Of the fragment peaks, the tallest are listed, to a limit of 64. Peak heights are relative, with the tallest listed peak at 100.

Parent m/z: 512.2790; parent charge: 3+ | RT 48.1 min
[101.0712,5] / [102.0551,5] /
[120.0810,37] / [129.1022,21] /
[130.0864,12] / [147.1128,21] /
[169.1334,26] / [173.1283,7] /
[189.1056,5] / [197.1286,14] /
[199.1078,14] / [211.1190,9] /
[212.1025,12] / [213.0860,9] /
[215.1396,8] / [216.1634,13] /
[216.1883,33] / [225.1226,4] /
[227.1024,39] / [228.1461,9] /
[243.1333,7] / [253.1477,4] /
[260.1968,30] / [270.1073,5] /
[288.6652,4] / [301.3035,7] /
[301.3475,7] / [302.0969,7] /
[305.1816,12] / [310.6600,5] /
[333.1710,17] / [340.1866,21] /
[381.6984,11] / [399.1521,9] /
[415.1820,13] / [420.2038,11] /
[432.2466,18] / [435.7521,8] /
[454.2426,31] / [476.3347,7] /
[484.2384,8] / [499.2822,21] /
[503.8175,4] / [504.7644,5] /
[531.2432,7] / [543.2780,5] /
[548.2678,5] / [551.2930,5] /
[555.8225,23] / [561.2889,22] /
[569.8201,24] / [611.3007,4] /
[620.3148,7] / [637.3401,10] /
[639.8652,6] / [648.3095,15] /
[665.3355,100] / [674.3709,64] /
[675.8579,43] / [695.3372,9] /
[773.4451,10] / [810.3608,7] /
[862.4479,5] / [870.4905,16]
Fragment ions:
b(6)	665.3355
y(6)	674.3709
internal PE	227.1024
b(4)	454.2426
y(2)	260.1968
internal PV-CO	169.1334
y(5)	561.2889
y(1)-H2O	129.1022
y(1)	147.1128
y(4)	432.2466
b(6)++	333.1710
y(8)	870.4905
b(6)-NH3	648.3095
internal PV	197.1286
internal PE-CO	199.1078
internal IEGD	415.1820
internal PN	212.1025
y(1)-NH3	130.0864
b(7)++	381.6984
a(6)	637.3401
y(7)	773.4451
b(2)	228.1461
b(2)-NH3	211.1190
y(8)++	435.7521
internal IE-CO	215.1396
internal IE	243.1333
internal EGD	302.0969
b(5)	551.2930
y(5)-H2O	543.2780
imm E	102.0551
internal PVIEGD	611.3007
internal IE-H2O	225.1226
Peptide call: ARPEPNPVIEGDLK
Reliability: 99%
Elemental formula: C67H111N19O22
Calculated monoisotopic mass: 1533.8151 Da
Precursor error: +0.0 ppm
Intensity explained: 61%
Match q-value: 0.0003
Taxon: Mus musculus
Neutral mass: 1533.815 Da
Stretches of unproven order: A1-R2, P3-E4, G11-D12

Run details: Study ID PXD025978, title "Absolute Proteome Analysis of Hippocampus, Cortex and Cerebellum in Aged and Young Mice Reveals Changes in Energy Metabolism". Species: Mus musculus. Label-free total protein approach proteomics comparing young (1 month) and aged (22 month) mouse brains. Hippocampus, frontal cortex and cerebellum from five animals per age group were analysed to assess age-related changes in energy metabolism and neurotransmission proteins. Proteolysis: trypsin. Spectra from Q Exactive HF, fragmentation method HCD.